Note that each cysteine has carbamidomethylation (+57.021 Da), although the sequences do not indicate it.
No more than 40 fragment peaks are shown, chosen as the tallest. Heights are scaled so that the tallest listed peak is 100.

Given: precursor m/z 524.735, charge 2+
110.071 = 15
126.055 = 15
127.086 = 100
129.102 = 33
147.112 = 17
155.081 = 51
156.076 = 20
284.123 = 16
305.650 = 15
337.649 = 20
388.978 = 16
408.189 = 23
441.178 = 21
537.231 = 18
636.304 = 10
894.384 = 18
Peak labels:
  127.086 a2
  155.081 b2
  129.102 y1-H2O
  408.189 y3
  894.384 y7
  537.231 y4
  147.112 y1
  284.123 b3
  636.304 y5
Putative IDs: {"GPEEVECTK": 0.99}
Chemical formula: C42H69N11O18S | Theoretical neutral mass: 1047.4543 Da | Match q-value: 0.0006 | Protein: Beta-2-glycoprotein 1 (Apoh, P26644) | Precursor neutral mass: 1047.455 Da | Peptide ends: one end was not made by the enzyme | Stretches of unproven order: G1-P2, C7-T8

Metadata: Species of origin: Rattus norvegicus. Scent marks, urine or clitoral gland extracts diluted in 25 mM ammonium bicarbonate, in-solution trypsin digestion; nanoLC C18 (50 cm) 3-40% acetonitrile gradient, Q Exactive or Q Exactive HF, DDA top-10 HCD, label-free quantification. Recorded for this sample: method: nanoLC-MS/MS, data-dependent acquisition, label-free. Proteins were digested with trypsin.